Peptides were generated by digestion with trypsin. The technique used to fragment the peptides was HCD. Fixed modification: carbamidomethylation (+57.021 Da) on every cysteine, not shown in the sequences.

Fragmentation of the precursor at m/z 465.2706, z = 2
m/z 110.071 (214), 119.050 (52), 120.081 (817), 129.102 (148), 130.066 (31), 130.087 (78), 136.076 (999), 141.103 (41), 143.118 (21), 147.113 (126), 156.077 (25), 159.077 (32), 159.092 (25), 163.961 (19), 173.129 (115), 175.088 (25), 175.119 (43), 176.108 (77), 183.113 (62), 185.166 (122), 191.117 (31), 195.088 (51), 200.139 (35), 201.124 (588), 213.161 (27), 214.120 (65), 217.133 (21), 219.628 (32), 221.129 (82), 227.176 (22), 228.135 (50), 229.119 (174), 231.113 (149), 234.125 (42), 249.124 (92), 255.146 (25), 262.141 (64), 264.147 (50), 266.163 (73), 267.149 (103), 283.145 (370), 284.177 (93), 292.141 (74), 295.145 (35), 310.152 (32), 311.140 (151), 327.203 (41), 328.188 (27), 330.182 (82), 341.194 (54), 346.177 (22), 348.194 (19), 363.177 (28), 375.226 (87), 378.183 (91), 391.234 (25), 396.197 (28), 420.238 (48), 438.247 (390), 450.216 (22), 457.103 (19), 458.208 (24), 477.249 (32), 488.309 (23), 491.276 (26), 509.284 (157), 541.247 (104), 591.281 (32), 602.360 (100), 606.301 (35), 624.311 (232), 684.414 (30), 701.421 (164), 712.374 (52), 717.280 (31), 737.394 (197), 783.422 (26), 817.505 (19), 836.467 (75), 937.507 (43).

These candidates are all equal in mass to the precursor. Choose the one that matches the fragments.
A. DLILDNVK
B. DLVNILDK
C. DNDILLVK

B
Per candidate, the matched b and y ions number 4 for A, 9 for B and 2 for C.

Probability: 99%
Fragment assignments: a2 (201.124), b2 (229.119), y6 (701.421), y1-H2O (129.102), y1 (147.113), y5 (602.360), y3 (375.226), y1-NH3 (130.087), y2 (262.141), b3 (328.188), b7 (783.422), y4 (488.309)
Further peaks fit a co-eluting peptide: YFFTVIDAPGHK, charge 3, m/z 465.58; its peaks: b2 (311.140), y3 (341.194), y4 (438.247), b3 (458.208), y5 (509.284), y6 (624.311), y7 (737.394), y8 (836.467), y9 (937.507)